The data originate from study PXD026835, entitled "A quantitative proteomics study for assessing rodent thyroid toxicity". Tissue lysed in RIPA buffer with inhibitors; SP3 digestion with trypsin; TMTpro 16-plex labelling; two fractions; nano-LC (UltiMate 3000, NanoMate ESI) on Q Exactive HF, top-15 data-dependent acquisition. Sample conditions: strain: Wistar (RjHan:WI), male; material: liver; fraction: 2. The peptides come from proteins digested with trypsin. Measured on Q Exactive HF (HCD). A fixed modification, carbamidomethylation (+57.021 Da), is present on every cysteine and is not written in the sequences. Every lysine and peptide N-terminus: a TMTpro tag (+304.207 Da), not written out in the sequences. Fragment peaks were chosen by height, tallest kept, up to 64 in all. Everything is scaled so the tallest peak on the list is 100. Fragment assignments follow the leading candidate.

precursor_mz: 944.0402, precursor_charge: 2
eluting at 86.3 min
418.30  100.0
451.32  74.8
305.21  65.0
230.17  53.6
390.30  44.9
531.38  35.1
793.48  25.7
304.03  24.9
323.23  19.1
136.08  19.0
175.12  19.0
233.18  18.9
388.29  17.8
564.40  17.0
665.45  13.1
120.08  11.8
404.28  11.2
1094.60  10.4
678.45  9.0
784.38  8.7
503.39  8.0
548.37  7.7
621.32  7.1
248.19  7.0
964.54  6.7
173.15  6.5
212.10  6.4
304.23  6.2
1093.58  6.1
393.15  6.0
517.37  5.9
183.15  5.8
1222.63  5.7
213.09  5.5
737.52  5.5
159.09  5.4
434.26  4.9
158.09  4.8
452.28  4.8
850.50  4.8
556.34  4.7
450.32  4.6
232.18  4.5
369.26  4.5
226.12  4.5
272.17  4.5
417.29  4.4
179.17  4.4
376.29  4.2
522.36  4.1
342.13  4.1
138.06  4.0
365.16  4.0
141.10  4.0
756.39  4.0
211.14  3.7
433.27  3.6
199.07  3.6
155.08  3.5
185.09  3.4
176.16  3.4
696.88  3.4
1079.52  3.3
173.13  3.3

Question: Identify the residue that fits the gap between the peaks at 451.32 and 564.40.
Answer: Observed 113.08, residue mass 113.08, matched to leucine or isoleucine (L/I).

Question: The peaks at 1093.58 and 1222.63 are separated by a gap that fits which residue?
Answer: The gap comes to 129.05. The residue that fits is glutamate (E), residue mass 129.04.

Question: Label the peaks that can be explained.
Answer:
451.32,y1
564.40,y2
665.45,y3
1094.60,y7
418.30,b1
531.38,b2
678.45,b3
793.48,b4
850.50,b5
964.54,b6
1093.58,b7
1222.63,b8
390.30,a1
503.39,a2
120.08,imm F
305.21,whole tag

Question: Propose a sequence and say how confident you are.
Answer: LIFDGNEETLK (confidence 0.99)

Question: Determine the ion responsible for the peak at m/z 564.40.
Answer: The signal at m/z 564.40 corresponds to y2, namely the last 2 residues (LK), charge 1+.

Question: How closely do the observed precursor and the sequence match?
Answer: The m/z should be 944.0396 in theory, so the error is +0.6 ppm.

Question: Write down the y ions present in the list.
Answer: y1, y2, y3 and y7.

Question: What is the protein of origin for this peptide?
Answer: Carnitine O-palmitoyltransferase 2, mitochondrial (Cpt2, P18886), residues 306 to 316.